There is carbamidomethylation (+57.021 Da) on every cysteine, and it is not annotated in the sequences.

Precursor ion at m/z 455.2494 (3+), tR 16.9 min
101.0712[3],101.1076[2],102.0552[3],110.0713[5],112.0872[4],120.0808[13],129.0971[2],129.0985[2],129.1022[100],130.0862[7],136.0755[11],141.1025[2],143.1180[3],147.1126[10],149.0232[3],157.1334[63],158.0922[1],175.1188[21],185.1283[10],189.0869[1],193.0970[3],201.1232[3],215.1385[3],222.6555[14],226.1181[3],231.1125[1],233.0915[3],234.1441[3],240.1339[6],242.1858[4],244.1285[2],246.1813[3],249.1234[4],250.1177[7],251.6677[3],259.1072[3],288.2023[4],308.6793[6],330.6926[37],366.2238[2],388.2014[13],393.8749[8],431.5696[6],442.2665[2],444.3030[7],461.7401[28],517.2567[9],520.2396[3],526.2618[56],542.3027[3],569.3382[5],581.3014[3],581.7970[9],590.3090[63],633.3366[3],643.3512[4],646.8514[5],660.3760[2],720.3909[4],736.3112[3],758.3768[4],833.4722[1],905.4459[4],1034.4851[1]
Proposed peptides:
* ALKEFDTDRLR - very high
Elemental formula: C59H98N18O19
Calculated mass: 1362.7256 Da
Backbone bonds with an ion: 8 of 10
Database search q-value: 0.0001
Observed mass: 1362.726 Da
Stretches of unproven order: F5-D6, T7-D8
Ions assigned: [(101.1076, "K immonium"), (102.0552, "E immonium"), (112.0872, "R-NH3 immonium"), (120.0808, "F immonium"), (157.1334, "a2"), (158.0922, "y1-NH3"), (175.1188, "y1"), (185.1283, "b2"), (222.6555, "y3^2"), (242.1858, "int(LK)"), (288.2023, "y2"), (330.6926, "y5^2"), (393.8749, "y9^3"), (431.5696, "y10^3"), (442.2665, "b4"), (444.3030, "y3"), (461.7401, "y7^2"), (517.2567, "y8-H2O^2"), (520.2396, "int(KEFD)"), (526.2618, "y8^2"), (542.3027, "y4-NH3"), (581.3014, "y9-H2O^2"), (581.7970, "y9-NH3^2"), (590.3090, "y9^2"), (643.3512, "y5-NH3"), (646.8514, "y10^2"), (660.3760, "y5"), (758.3768, "y6-NH3"), (905.4459, "y7-NH3"), (1034.4851, "y8-NH3")]

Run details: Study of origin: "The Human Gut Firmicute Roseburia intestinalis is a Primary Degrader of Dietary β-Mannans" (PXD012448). Origin (species): Roseburia intestinalis L1-82. The sample: strain: L1-82; genome: PRJNA30005; medium: YCFA with 0.5% glucose; time: mid-exponential phase. enzyme=trypsin. Setup: Q Exactive, HCD.